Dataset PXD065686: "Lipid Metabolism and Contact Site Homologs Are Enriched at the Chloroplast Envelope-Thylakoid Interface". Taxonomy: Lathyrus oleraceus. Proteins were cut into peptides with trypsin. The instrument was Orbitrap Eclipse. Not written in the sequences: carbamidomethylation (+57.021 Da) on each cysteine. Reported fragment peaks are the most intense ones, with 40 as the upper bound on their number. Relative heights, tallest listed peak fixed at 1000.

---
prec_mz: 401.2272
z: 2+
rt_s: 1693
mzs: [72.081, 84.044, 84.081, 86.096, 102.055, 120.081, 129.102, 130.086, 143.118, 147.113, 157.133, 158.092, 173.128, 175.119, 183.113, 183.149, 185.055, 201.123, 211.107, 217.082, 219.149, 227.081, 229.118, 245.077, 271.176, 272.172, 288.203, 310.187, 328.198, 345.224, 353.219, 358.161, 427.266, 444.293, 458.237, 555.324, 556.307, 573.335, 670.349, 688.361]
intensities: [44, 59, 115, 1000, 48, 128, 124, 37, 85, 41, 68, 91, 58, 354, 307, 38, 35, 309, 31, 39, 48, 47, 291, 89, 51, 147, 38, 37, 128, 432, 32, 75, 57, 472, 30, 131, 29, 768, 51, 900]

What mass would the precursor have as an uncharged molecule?
Applying (m/z − 1.00728) × 2 yields 800.440 Da.

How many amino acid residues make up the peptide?
It contains 7 residues.

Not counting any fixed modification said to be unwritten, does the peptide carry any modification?
Modifications to report: none.

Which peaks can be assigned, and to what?
m/z 86.096: imm. L/I
m/z 688.361: y6+
m/z 573.335: y5+
m/z 444.293: y4+
m/z 345.224: y3+
m/z 175.119: y1+
m/z 201.123: a2+
m/z 229.118: b2+
m/z 555.324: y5-H2O+
m/z 328.198: y3-NH3+
m/z 158.092: y1-NH3+
m/z 245.077: int(DE)
m/z 358.161: b3+
m/z 84.044: imm. E-H2O
m/z 427.266: y4-NH3+
m/z 271.176: y2-NH3+
m/z 670.349: y6-H2O+
m/z 102.055: imm. E
m/z 72.081: imm. V
m/z 217.082: int(DE-CO)
m/z 288.203: y2+
m/z 211.107: b2-H2O+
m/z 556.307: y5-NH3+

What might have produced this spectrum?
1) LDEVGIR - very high

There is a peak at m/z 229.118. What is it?
The signal at m/z 229.118 corresponds to b2+, namely the first 2 residues (LD), charge 1+.